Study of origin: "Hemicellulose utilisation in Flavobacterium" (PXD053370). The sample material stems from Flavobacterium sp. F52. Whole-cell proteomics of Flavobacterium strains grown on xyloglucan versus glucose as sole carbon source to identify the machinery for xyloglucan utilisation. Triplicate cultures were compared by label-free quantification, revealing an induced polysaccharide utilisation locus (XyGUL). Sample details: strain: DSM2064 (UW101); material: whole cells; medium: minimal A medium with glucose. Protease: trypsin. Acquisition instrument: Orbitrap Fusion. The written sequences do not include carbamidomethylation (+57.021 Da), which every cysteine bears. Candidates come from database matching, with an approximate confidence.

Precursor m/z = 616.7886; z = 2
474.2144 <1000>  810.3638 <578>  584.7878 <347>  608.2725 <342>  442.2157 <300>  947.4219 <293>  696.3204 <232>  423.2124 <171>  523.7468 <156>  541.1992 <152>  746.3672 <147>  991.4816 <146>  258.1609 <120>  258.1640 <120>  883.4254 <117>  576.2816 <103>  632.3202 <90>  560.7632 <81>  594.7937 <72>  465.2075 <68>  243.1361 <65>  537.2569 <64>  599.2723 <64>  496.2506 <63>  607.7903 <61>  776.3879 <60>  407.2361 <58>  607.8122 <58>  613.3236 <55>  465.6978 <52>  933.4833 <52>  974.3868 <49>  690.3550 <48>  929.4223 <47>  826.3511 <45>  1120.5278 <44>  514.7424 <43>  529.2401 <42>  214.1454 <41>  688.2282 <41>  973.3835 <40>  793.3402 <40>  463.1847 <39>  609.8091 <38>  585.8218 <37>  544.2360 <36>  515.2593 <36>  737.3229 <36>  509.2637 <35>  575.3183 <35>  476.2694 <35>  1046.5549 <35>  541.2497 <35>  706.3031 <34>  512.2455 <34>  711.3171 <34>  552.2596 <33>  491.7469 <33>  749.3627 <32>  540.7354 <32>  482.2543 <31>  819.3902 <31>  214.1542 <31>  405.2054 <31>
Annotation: 407.2361 = y3; 696.3204 = y6; 810.3638 = y7; 947.4219 = y8; 474.2144 = y8++; 523.7468 = y9++; 423.2124 = b3; 537.2569 = b4; 711.3171 = b6; 826.3511 = b7; 973.3835 = b8; 632.3202 = y6-CH4SO; 746.3672 = y7-CH4SO; 793.3402 = y7-NH3; 883.4254 = y8-CH4SO; 929.4223 = y8-H2O; 442.2157 = y8-CH4SO++; 465.2075 = y8-H2O++; 465.6978 = y8-NH3++; 491.7469 = y9-CH4SO++; 514.7424 = y9-H2O++; 405.2054 = b3-H2O; 258.1609 = a2; 509.2637 = a4; 584.7878 = precursor-CH4SO++; 607.7903 = precursor-H2O++; 608.2725 = precursor-NH3++; 463.1847 = internal SDM(+15.99)I; 974.3868 = b8 M+1
Top candidate: WVHNSSDM(+15.99)IK
Confidence: very high, 99%
PTMs: oxidation on M8 | Calculated monoisotopic mass: 1231.5656 Da | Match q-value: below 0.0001 | Precursor neutral mass: 1231.563 Da